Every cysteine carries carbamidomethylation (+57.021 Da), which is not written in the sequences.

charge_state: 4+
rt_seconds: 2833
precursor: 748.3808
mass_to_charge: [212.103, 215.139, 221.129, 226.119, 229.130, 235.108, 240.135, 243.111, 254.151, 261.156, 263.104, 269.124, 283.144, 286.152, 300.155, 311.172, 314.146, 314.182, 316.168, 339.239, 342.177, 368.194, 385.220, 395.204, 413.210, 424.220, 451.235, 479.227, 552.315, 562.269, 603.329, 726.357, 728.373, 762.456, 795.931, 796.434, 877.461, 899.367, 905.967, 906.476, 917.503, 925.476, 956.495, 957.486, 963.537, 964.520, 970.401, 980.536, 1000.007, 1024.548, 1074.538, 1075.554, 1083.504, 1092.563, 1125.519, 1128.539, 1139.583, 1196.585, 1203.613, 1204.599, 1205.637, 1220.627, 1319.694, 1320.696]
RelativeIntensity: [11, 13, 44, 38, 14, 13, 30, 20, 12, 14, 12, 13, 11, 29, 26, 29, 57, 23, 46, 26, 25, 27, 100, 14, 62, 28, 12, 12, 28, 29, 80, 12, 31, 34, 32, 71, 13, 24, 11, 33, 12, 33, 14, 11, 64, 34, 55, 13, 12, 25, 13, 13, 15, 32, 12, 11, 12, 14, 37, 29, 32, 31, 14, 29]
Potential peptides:
1. AGGAGVPAFYTSTGYGTLVQEGGSPIKYNK: 99%
Formula: C135H204N34O43; Matched intensity: 46%; Bond coverage: 16 of 29; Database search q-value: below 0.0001; Taxon: Mus musculus; Order not shown by the fragments: A1-G5, P7-F9, Y10-T11, G16-L18, G22-S24, P25-I26, N29-K30
Peak assignments: {"261.156": "y2", "424.220": "y3", "552.315": "y4", "762.456": "y6", "963.537": "y9", "1092.563": "y10", "1220.627": "y11", "1319.694": "y12", "795.931": "y15 2+", "877.461": "y16 2+", "905.967": "y17 2+", "956.495": "y18 2+", "1000.007": "y19 2+", "314.146": "b5", "413.210": "b6", "728.373": "b9", "1075.554": "y10-NH3", "1203.613": "y11-NH3", "1196.585": "y22-H2O 2+", "395.204": "b6-H2O", "286.152": "a5", "385.220": "a6", "243.111": "int GGAG", "254.151": "int GVP", "316.168": "int PAF", "339.239": "int PIK", "479.227": "int PAFY"}

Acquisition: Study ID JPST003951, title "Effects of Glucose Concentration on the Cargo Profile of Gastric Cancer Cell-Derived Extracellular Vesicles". The specimen is from Mus musculus. Proteins were proteolysed with trypsin. Tandem mass spectra were obtained on Q Exactive.